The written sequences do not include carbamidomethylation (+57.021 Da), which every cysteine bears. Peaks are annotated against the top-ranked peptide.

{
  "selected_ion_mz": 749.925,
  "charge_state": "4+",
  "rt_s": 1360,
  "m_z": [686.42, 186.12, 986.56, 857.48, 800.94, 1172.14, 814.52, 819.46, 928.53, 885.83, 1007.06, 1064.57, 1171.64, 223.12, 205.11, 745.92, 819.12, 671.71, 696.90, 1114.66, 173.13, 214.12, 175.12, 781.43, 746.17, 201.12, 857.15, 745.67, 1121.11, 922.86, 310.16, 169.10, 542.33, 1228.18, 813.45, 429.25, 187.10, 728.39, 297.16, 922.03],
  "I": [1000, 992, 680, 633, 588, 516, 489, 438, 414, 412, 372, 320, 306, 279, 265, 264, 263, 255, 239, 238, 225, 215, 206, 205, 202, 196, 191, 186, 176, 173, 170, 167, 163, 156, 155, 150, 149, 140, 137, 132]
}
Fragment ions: 173.13 [internal SI-CO] | 175.12 [y1] | 186.12 [a2] | 201.12 [internal SI] | 214.12 [b2] | 429.25 [b4] | 542.33 [b5] | 671.71 [y18+++] | 686.42 [y6] | 728.39 [b20+++] | 745.67 [p-NH3++++] | 745.92 [p-NH3++++ M+1] | 746.17 [p-NH3++++ M+2] | 781.43 [y21+++] | 800.94 [y14++] | 814.52 [y7] | 819.12 [y22+++] | 819.46 [y22+++ M+1] | 857.48 [y15++] | 885.83 [y24+++] | 928.53 [y25+++] | 986.56 [y9] | 1007.06 [y18++] | 1064.57 [y19++] | 1114.66 [y10] | 1121.11 [y20++] | 1171.64 [y21++] | 1172.14 [y21++ M+1] | 1228.18 [y22++]
Rank 1: NVKSIITLDGNKLTQEQKGDKPTTIVR
Reliability: 99%
Calculated monoisotopic mass: 2995.6666 Da
Protein: Fatty acid-binding protein, muscle (fabp, Q8INK3)
Position in protein: 79-105
Measured neutral mass: 2995.671 Da

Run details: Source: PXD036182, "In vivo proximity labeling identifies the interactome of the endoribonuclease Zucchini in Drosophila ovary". This one is from Drosophila melanogaster. Sample details: material: ovary; genotype: transgenic Zucchini-TurboID; treatment: bait: Zucchini-TurboID; extract: streptavidin-enriched biotinylated peptides. The protease used was trypsin. How were the spectra acquired? On Orbitrap Eclipse, using HCD.